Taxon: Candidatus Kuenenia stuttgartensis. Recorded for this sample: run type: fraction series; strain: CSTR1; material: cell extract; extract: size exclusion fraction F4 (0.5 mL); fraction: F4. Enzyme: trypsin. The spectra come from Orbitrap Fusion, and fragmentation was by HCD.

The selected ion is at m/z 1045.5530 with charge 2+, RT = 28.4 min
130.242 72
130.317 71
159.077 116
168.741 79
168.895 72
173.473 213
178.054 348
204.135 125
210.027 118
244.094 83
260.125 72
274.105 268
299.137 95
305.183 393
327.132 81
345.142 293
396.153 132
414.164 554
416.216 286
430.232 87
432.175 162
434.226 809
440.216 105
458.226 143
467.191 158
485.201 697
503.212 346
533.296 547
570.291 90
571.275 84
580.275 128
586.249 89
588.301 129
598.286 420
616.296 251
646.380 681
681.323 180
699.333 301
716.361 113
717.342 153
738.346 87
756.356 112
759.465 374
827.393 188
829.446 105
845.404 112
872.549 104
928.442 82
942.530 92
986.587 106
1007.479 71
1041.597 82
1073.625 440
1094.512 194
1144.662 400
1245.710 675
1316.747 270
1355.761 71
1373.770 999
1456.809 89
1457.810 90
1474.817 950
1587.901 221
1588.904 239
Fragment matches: b2 at 159.077, y2 at 204.135, int GDA at 244.094, b3 at 260.125, int TGD at 274.105, b4-H2O at 299.137, y3 at 305.183, int ATGD at 345.142, b5-H2O at 414.164, y4-H2O at 416.216, b5 at 432.175, y4 at 434.226, b6-H2O at 485.201, b6 at 503.212, y5 at 533.296, a7 at 588.301, b7-H2O at 598.286, b7 at 616.296, y6 at 646.380, b8-H2O at 699.333, b8 at 717.342, b9-H2O at 756.356, y7 at 759.465, b10-H2O at 827.393, b10 at 845.404, y8 at 872.549, b11-H2O at 928.442, y9 at 986.587, y10 at 1073.625, y11 at 1144.662, y12 at 1245.710, y13 at 1316.747, y14-H2O at 1355.761, y14 at 1373.770, y15-H2O at 1456.809, y15-H2O 13C at 1457.810, y15 at 1474.817, y16 at 1587.901, y16 13C at 1588.904
Best candidate: SATGDALTGATASNIILVETGK [confident]
Mods: none | Formula: C88H152N24O34 | Calculated monoisotopic mass: 2089.0903 Da | Precursor mass error: +0.6 ppm | Intensity explained: 80% | Bonds covered: 18 of 21 | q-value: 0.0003 | Species: Kuenenia stuttgartiensis | Neutral mass: 2089.091 Da | Peptide ends: one end was not made by the enzyme | Stretches of unproven order: S1-A2, G4-D5, G21-K22